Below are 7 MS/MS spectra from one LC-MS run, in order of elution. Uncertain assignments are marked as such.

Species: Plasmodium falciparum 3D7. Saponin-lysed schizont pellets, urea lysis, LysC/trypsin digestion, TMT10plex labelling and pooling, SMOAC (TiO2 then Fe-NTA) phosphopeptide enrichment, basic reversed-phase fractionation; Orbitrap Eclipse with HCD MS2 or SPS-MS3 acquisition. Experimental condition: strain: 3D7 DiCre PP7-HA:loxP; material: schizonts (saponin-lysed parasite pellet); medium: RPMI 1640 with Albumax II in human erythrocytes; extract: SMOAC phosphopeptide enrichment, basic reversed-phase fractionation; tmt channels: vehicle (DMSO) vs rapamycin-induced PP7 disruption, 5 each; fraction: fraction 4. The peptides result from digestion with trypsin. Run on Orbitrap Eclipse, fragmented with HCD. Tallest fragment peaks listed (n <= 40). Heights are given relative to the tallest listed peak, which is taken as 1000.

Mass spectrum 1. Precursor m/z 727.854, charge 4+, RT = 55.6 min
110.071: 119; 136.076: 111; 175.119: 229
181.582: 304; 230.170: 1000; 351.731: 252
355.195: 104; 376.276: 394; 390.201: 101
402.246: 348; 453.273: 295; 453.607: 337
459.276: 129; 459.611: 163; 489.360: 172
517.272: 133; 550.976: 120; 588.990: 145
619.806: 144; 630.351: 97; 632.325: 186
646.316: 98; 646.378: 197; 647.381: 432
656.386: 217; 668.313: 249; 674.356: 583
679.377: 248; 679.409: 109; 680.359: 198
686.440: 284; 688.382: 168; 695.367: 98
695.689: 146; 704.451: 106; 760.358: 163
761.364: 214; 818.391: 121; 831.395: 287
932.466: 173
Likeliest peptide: [+229.1629]-K[+229.1629]DNK[+229.1629]S[+79.9663]DYENSEANEDNIR 0.75; [+229.1629]-K[+229.1629]DNK[+229.1629]SDYENS[+79.9663]EANEDNIR 0.05; [+229.1629]-K[+229.1629]DNK[+229.1629]SDY[+79.9663]ENSEANEDNIR 0.05
Source protein: DNA-directed RNA polymerases I, II, and III subunit RPABC2, putative (PF3D7_0303300, O77315)
Taxon: Plasmodium falciparum
Assignments (best match): 136.076 Imm-Y | 175.119 y1+ | 230.170 cleaved tag | 351.731 b2++ | 402.246 y3+ | 517.272 y4+ | 646.316 y5+ | 679.409 b6-H3PO4++ | 760.358 y6+ | 831.395 y7+

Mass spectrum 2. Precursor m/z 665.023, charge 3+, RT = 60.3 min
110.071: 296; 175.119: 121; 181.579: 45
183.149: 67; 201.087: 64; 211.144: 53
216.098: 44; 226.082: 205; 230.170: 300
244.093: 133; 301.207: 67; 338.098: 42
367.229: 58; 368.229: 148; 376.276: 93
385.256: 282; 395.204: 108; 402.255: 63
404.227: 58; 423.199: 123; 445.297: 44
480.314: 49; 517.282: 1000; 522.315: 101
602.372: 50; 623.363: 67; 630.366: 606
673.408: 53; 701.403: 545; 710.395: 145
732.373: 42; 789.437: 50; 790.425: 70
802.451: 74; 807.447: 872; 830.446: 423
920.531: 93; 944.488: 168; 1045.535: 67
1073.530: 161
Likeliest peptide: [+229.1629]-ATDIAENELPSTHPIR 0.99
Source protein: 14-3-3 protein I (14-3-3I, C0H4V6)
Taxon: Plasmodium falciparum
Assignments: 110.071 Imm-H | 175.119 y1+ | 183.149 internal-LP-CO | 201.087 internal-AE | 211.144 internal-LP | 216.098 internal-EN-CO | 226.082 internal-EN-H2O | 230.170 cleaved tag | 244.093 internal-EN | 301.207 b1+ | 368.229 y3-NH3+ | 385.256 y3+ | 402.255 b2+ | 404.227 y7++ | 423.199 internal-PSTH | 517.282 b3+ | 522.315 y4+ | 602.372 a4+ | 623.363 y5+ | 630.366 b4+ | 673.408 a5+ | 701.403 b5+ | 710.395 y6+ | 789.437 y7-H2O+ | 790.425 y7-NH3+ | 802.451 a6+ | 807.447 y7+ | 830.446 b6+ | 920.531 y8+ | 944.488 b7+ | 1045.535 a8+ | 1073.530 b8+

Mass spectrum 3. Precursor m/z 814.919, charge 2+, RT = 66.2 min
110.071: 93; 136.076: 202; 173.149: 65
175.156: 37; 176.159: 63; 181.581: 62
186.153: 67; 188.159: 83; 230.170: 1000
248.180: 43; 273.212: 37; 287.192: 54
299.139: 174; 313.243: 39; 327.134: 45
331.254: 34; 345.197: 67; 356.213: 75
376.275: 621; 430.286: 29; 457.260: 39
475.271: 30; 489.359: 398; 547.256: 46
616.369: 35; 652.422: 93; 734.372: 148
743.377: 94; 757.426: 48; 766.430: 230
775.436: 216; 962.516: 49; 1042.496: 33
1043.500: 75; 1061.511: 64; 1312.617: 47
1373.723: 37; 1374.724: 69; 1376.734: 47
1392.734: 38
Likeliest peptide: [+229.1629]-GS[+79.9663]TLGGENDLK[+229.1629] 0.75; [+229.1629]-GST[+79.9663]LGGENDLK[+229.1629] 0.20
Source protein: Mannose-6-phosphate isomerase, putative (PF3D7_0801800, Q8IAL6)
Taxon: Plasmodium falciparum
Assignments (best match): 230.170 cleaved tag | 287.192 b1+ | 356.213 b2-H3PO4+ | 376.275 y1+ | 457.260 b3-H3PO4+ | 489.359 y2+ | 1042.496 b9-H3PO4+

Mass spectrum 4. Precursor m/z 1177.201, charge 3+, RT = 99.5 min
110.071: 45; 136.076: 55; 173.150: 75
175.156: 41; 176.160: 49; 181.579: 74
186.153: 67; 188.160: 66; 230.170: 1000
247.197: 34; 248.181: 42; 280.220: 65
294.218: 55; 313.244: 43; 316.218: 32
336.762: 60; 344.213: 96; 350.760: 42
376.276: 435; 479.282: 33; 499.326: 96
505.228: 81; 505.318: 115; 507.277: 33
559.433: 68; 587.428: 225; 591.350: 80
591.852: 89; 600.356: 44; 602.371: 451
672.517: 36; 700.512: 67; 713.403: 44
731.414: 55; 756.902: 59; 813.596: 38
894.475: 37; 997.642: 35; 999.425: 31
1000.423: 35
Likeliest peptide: [+229.1629]-K[+229.1629]ILS[+79.9663]DSDS[+79.9663]EDNNNNDIENYEPEK[+229.1629] 0.75; [+229.1629]-K[+229.1629]ILS[+79.9663]DS[+79.9663]DSEDNNNNDIENYEPEK[+229.1629] 0.05; anything else 0.20
Source protein: histone deacetylase (PF3D7_1472200, A0A144A4T0)
Taxon: Plasmodium falciparum
Assignments (best match): 136.076 Imm-Y | 230.170 cleaved tag | 294.218 b1++ | 350.760 b2++ | 376.276 y1+ | 499.326 b5-H3PO4++ | 505.318 y2+ | 559.433 a1+ | 587.428 b1+ | 600.356 b7-H3PO4++ | 602.371 y3+ | 672.517 a2+ | 700.512 b2+ | 713.403 y4-H2O+ | 731.414 y4+ | 813.596 b3+ | 894.475 y5+ | 997.642 b5-H3PO4+

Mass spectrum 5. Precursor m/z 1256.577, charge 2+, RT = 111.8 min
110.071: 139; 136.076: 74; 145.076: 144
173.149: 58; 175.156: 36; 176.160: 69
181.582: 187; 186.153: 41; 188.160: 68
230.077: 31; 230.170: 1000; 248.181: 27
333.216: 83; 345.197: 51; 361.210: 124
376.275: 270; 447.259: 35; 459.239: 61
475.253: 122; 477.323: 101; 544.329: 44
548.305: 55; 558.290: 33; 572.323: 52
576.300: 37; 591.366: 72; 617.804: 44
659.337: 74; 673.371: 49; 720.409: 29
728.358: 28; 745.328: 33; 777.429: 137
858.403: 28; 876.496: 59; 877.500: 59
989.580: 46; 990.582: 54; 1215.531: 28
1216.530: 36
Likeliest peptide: [+229.1629]-MNTT[+79.9663]S[+79.9663]EENNILVGENTK[+229.1629] 0.95
Source protein: Uncharacterized protein (PF3D7_1025900, A0A143ZYA5)
Taxon: Plasmodium falciparum
Assignments: 230.170 cleaved tag | 333.216 a1+ | 361.210 b1+ | 376.275 y1+ | 447.259 a2+ | 475.253 b2+ | 477.323 y2+ | 548.305 a3+ | 558.290 b3-H2O+ | 576.300 b3+ | 591.366 y3+ | 659.337 b4-H3PO4+ | 720.409 y4+ | 777.429 y5+ | 876.496 y6+ | 877.500 y6+ isotope | 989.580 y7+ | 990.582 y7+ isotope

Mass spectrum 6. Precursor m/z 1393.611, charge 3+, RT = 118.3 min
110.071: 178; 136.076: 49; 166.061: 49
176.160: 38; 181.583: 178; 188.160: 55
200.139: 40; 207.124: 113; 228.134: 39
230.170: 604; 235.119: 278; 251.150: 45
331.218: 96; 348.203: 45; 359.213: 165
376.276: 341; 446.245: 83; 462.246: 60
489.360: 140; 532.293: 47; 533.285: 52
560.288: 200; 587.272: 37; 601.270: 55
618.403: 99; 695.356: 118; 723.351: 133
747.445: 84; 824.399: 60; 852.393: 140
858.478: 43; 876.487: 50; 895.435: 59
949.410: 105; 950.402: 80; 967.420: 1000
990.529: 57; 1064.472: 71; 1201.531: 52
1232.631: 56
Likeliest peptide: [+229.1629]-ESNYEDPHLNAC[+57.0215]LS[+79.9663]DS[+79.9663]NIDGVNINQNEEELK[+229.1629] 0.99
Source protein: Uncharacterized protein (PF3D7_0822900, Q8IB63)
Taxon: Plasmodium falciparum
Assignments: 110.071 Imm-H | 136.076 Imm-Y | 200.139 internal-LN-CO | 207.124 internal-PH-CO | 228.134 internal-LN | 230.170 cleaved tag | 235.119 internal-PH | 251.150 internal-HL | 331.218 a1+ | 348.203 internal-PHL | 359.213 b1+ | 376.276 y1+ | 446.245 b2+ | 462.246 internal-PHLN | 489.360 y2+ | 532.293 a3+ | 533.285 internal-PHLNA | 560.288 b3+ | 601.270 b8++ | 618.403 y3+ | 695.356 a4+ | 723.351 b4+ | 747.445 y4+ | 824.399 a5+ | 852.393 b5+ | 858.478 y5-H2O+ | 876.487 y5+ | 949.410 b6-H2O+ | 950.402 b6-NH3+ | 967.420 b6+ | 990.529 y6+ | 1064.472 b7+ | 1201.531 b8+ | 1232.631 y8+

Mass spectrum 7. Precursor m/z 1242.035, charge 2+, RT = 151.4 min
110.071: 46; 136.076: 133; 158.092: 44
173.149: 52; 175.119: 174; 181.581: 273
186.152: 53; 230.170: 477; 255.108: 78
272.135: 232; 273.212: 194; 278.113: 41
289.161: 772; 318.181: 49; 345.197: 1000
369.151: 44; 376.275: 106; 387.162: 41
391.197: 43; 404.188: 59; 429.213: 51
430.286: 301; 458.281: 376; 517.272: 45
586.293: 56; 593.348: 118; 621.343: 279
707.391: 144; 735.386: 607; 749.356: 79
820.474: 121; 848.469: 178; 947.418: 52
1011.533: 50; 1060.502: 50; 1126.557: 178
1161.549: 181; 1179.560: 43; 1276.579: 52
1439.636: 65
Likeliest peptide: [+229.1629]-DIYNIYDT[+79.9663]LSEYS[+79.9663]IDNR 0.55; [+229.1629]-DIYNIYDTLS[+79.9663]EYS[+79.9663]IDNR 0.40
Source protein: Uncharacterized protein (PF3D7_1122500, Q8IIE1)
Taxon: Plasmodium falciparum
Assignments (best match): 136.076 Imm-Y | 158.092 y1-NH3+ | 175.119 y1+ | 230.170 cleaved tag | 272.135 y2-NH3+ | 278.113 internal-YN | 289.161 y2+ | 345.197 b1+ | 387.162 y3-NH3+ | 391.197 internal-IYN | 404.188 y3+ | 430.286 a2+ | 458.281 b2+ | 517.272 y4+ | 586.293 y5-H3PO4+ | 593.348 a3+ | 621.343 b3+ | 707.391 a4+ | 735.386 b4+ | 749.356 y6-H3PO4+ | 820.474 a5+ | 848.469 b5+ | 1011.533 b6+ | 1126.557 b7+